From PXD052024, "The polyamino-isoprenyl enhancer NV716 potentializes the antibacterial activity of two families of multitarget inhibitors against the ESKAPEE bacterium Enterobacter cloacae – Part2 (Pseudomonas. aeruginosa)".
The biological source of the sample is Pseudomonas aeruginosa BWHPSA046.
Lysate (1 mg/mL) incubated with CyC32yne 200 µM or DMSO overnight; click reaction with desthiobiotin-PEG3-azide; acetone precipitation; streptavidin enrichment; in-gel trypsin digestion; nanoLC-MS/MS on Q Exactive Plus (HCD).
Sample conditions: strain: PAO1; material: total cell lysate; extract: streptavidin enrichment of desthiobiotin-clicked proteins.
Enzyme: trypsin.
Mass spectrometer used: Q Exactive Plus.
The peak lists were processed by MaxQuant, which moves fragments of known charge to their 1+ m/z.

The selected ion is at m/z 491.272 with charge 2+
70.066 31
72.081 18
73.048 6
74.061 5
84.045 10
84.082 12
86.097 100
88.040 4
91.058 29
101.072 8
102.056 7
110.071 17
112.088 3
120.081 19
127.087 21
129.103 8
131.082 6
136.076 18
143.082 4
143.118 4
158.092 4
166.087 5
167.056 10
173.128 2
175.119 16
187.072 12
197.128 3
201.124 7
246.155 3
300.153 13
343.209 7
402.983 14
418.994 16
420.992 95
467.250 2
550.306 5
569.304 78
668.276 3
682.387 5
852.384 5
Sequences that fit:
* EGLLPEPAR (secure)
Modifications: none | Molecular formula: C43H72N12O14 | Intensity explained: 45% | Bond coverage: 6 of 8 | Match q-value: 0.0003 | Precursor neutral mass: 980.529 Da | Residues whose order the peaks leave open: E1-G2, P5-E6
Assigned peaks: 175.119: y1, 246.155: y2, 343.209: y3, 569.304: y5, 682.387: y6, 187.072: b2, 300.153: b3, 158.092: y1-NH3, 102.056: a1, 70.066: imm(P), 84.045: imm(E-H2O), 86.097: imm(L/I), 112.088: imm(R-NH3)